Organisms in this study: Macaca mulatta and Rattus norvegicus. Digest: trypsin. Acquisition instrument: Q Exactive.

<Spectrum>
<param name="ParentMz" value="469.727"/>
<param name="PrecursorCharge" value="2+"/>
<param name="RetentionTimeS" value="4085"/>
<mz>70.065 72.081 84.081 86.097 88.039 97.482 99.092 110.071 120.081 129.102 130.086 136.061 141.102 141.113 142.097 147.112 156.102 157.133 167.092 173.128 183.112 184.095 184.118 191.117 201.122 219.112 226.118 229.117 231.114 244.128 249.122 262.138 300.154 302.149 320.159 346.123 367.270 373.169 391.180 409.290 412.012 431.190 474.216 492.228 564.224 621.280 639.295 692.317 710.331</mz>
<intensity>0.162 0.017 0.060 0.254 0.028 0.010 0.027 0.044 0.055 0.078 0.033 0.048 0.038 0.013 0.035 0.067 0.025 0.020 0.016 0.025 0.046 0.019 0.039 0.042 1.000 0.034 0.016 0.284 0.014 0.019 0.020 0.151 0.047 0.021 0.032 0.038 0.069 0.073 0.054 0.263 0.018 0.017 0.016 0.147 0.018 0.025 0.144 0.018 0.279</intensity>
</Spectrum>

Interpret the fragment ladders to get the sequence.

Neutral precursor mass: 937.439 Da, from m/z 469.727 at charge 2+.

The y series is read from the C-terminus and starts from water plus a proton (19.018):
y1 147.112: +128.094 = K
y2 262.138: +115.026 = D
y3 391.180: +129.042 = E
y4 492.228: +101.048 = T
y5 639.295: +147.067 = F
y6 710.331: +71.036 = A
From the end of the y ladder to the whole peptide (MH+): 228.12 = a gap, perhaps D + L/I, or E + V

From the N-terminus, the b series, with one proton (1.007) as its origin:
b2 229.117: +228.110 = a gap, perhaps D + L/I, or E + V, or M + P
b3 300.154: +71.037 = A

The steps fix [228.110]AFTEDK, where a mass stands for residues that they leave open.

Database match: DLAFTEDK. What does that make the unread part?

228.110: DL, 228.111 by calculation
Total: 937.439 Da calculated, 937.439 Da from the precursor.

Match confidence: confident
Peak labels:
147.11 → y1 +K
262.14 → y2 +D
391.18 → y3 +E
492.23 → y4 +T
639.30 → y5 +F
710.33 → y6 +A
229.12 → b2 +DL
300.15 → b3 +A
129.10 → y1-18
130.09 → y1-17
244.13 → y2-18
373.17 → y3-18
474.22 → y4-18
621.28 → y5-18
692.32 → y6-18
88.04 → a1
201.12 → a2
191.12 → internal AF-28
219.11 → internal AF
231.11 → internal FT-18
249.12 → internal FT
302.15 → internal AFT-18
320.16 → internal AFT
346.12 → internal TED
84.08 → immonium K-17
86.10 → immonium L/I
120.08 → immonium F